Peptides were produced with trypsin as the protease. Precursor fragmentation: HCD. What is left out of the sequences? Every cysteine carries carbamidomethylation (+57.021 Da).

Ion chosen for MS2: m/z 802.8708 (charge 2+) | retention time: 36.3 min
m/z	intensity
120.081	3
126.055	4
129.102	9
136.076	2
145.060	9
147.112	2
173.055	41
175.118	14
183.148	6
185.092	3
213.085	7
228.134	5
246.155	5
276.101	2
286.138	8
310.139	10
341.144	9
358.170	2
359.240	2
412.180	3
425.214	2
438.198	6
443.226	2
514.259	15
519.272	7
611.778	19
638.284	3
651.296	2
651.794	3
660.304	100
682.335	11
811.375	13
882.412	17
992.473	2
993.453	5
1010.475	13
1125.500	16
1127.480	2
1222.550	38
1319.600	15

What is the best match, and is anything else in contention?
1. (+43.01)-ELPPDQAEYCIAR (confidence 99%)

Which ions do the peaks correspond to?
660.304 -> y11 2+, 173.055 -> b1, 1222.550 -> y10, 611.778 -> y10 2+, 882.412 -> y7, 1125.500 -> y9, 1319.600 -> y11, 175.118 -> y1, 811.375 -> y6, 1010.475 -> y8, 682.335 -> y5, 310.139 -> internal PPD, 341.144 -> internal PDQ, 145.060 -> a1, 286.138 -> b2, 519.272 -> y4, 213.085 -> internal PD, 438.198 -> internal PPDQ, 993.453 -> y8-NH3, 246.155 -> y2, 651.794 -> y11-NH3 2+, 185.092 -> internal PD-CO, 412.180 -> internal PDQA, 359.240 -> y3, 651.296 -> y11-H2O 2+, 136.076 -> immonium Y

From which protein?
Alpha-actinin-1 (ACTN1, P12814), residues 851 to 863 (not unique: other genes encoding it, 1).

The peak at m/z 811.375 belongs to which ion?
The peak at m/z 811.375 is y6: the last 6 residues (EYCIAR), charge 1+.

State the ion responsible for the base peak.
Assignment for m/z 660.304: y11 2+, i.e. the last 11 residues (PPDQAEYCIAR), charge 2+.

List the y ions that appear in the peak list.
y1, y2, y3, y4, y5, y6, y7, y8, y9, y10 and y11.